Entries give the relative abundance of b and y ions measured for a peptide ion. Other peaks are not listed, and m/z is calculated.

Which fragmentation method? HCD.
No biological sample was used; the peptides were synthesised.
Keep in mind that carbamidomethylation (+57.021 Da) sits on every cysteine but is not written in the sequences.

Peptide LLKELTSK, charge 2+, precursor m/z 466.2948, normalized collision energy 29
{147.1128, 8} = y1;{227.1754, 16} = b2;{234.1448, 8} = y2;{335.1925, 8} = y3;{353.2107, 30} = y6 2+;{355.2704, 1} = b3
{409.7527, 24} = y7 2+;{448.2766, 12} = y4;{484.3130, 5} = b4;{577.3192, 36} = y5;{597.3970, 2} = b5;{698.4447, 2} = b6
{705.4141, 100} = y6;{785.4767, 2} = b7;{818.4982, 27} = y7

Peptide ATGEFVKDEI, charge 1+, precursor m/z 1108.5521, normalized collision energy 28
{173.0921, 2} = b2;{359.1561, 19} = b4;{504.2664, 100} = y4;{506.2245, 38} = b5;{603.3348, 36} = y5;{605.2930, 41} = b6
{733.3879, 11} = b7;{750.4033, 18} = y6;{848.4149, 59} = b8;{879.4458, 3} = y7;{936.4673, 12} = y8;{977.4575, 63} = b9
{1037.5150, 3} = y9

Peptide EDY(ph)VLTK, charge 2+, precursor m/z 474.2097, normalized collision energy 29
{147.1128, 49} = y1;{245.0768, 3} = b2;{248.1605, 100} = y2;{361.2445, 80} = y3;{409.6884, 5} = y6 2+;{460.3130, 21} = y4
{488.1065, 5} = b3;{587.1749, 4} = b4;{703.3426, 35} = y5;{818.3696, 19} = y6

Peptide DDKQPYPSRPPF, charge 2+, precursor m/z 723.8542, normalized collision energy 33
{231.0612, 2} = b2;{263.1390, 4} = y2;{350.6925, 5} = y6 2+;{359.1561, 17} = b3;{360.1918, 15} = y3;{487.2147, 38} = b4
{516.2929, 2} = y4;{584.2675, 2} = b5;{603.3250, 2} = y5;{608.8273, 1} = y10 2+;{700.3777, 27} = y6;{747.3308, 1} = b6
{863.4410, 7} = y7;{960.4938, 100} = y8;{1087.5167, 1} = b9;{1088.5524, 6} = y9

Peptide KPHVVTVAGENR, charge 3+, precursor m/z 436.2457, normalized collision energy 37
{175.1190, 19} = y1;{226.1550, 11} = b2;{231.6448, 3} = b4 2+;{281.1790, 3} = b5 2+;{289.1619, 46} = y2;{331.7029, 4} = b6 2+
{363.2139, 18} = b3;{418.2045, 9} = y3;{462.2823, 24} = b4;{475.2259, 73} = y4;{546.2631, 100} = y5;{561.3508, 9} = b5
{645.3315, 16} = y6;{662.3984, 17} = b6;{746.3792, 13} = y7;{761.4669, 5} = b7;{845.4476, 3} = y8

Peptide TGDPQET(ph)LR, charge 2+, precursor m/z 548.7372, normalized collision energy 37
{159.0764, 80} = b2;{175.1190, 46} = y1;{274.1034, 81} = b3;{288.2030, 73} = y2;{371.1561, 3} = b4;{412.1891, 100} = y6 2+
{469.2170, 4} = y3;{499.2147, 2} = b5;{598.2596, 16} = y4;{823.3710, 60} = y6;{938.3979, 3} = y7;{995.4194, 5} = y8